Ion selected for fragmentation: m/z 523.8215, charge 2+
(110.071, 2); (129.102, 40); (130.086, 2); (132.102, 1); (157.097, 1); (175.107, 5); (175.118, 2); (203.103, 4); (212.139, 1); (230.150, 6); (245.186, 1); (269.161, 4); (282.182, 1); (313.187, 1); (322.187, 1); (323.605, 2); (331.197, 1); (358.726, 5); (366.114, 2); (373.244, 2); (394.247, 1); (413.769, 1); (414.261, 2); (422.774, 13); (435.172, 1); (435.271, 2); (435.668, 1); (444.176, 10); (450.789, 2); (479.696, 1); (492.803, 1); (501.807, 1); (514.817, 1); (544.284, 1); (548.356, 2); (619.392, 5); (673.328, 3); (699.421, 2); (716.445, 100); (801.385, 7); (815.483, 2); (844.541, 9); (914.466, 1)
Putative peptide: TTKPAIIFR, 99%
Modified residues: none
Monoisotopic mass: 1045.6284 Da
Precursor error: +0.0 ppm
Backbone bonds with an ion: 7 of 8
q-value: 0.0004
Protein: Host cell factor 1 (HCFC1, P51610)
Marked peaks: 175.12 y1 | 322.19 y2 | 435.27 y3 | 548.36 y4 | 619.39 y5 | 716.45 y6 | 358.73 y6^2+ | 844.54 y7 | 422.77 y7^2+ | 203.10 b2 | 331.20 b3 | 699.42 y6-17 | 414.26 y7-17^2+ | 313.19 b3-18 | 175.11 a2 | 514.82 precursor-18^2+ | 212.14 int TK-18 | 230.15 int TK | 282.18 int PAI

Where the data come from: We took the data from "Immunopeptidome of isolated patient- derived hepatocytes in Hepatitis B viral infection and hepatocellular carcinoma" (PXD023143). Organism(s): Homo sapiens. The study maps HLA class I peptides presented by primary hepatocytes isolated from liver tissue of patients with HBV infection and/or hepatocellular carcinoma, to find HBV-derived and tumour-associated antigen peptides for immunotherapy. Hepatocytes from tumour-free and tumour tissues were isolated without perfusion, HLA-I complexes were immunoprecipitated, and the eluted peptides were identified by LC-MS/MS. The peptides were not produced by a protease digestion step. Mass spectrometer: Orbitrap Fusion Lumos. Fragmentation method: HCD.